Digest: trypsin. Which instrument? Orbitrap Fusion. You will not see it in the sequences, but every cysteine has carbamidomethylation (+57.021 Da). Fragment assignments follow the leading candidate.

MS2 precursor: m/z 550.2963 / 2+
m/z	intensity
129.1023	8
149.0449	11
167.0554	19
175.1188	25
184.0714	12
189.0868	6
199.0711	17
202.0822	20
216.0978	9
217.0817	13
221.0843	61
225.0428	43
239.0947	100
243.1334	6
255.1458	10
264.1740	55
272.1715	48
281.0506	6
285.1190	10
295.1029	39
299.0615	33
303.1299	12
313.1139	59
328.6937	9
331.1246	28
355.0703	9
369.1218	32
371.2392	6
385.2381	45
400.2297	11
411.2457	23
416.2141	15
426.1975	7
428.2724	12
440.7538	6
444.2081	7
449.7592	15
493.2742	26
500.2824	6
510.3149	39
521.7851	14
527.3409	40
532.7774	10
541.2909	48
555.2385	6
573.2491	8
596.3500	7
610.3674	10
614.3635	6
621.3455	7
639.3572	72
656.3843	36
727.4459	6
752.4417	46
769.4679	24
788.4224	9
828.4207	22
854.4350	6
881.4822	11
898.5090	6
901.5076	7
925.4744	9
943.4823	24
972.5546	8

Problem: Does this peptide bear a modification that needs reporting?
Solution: Nope.

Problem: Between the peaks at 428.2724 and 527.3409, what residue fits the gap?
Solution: Difference 99.0685, in line with valine (V) (residue mass 99.0684).

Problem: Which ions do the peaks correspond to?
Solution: 175.12 (y1), 184.07 (b3-H2O), 189.09 (internal SE-CO), 199.07 (internal SE-H2O), 202.08 (b3), 217.08 (internal SE), 243.13 (internal EI), 255.15 (y2-NH3), 272.17 (y2), 303.13 (a4), 313.11 (b4-H2O), 328.69 (y5++), 331.12 (b4), 385.24 (y6++), 411.25 (y3-NH3), 416.21 (a5), 426.20 (b5-H2O), 428.27 (y3), 440.75 (y7-H2O++), 444.21 (b5), 449.76 (y7++), 493.27 (y8++), 510.31 (y4-NH3), 521.79 (y9++), 527.34 (y4), 541.29 (p-H2O++), 555.24 (b6-H2O), 573.25 (b6), 639.36 (y5-NH3), 656.38 (y5), 752.44 (y6-NH3), 769.47 (y6), 828.42 (b8), 881.48 (y7-NH3), 898.51 (y7), 925.47 (b9)

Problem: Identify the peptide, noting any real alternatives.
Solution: GGSEIEVRPR
ID confidence: high, 99%
Other contenders: -

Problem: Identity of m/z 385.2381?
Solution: m/z 385.2381 is assigned as y6++, that is, the last 6 residues (IEVRPR), charge 2+.

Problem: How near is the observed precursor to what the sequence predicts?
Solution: Compared with the calculated m/z (550.2964), the error amounts to -0.1 ppm.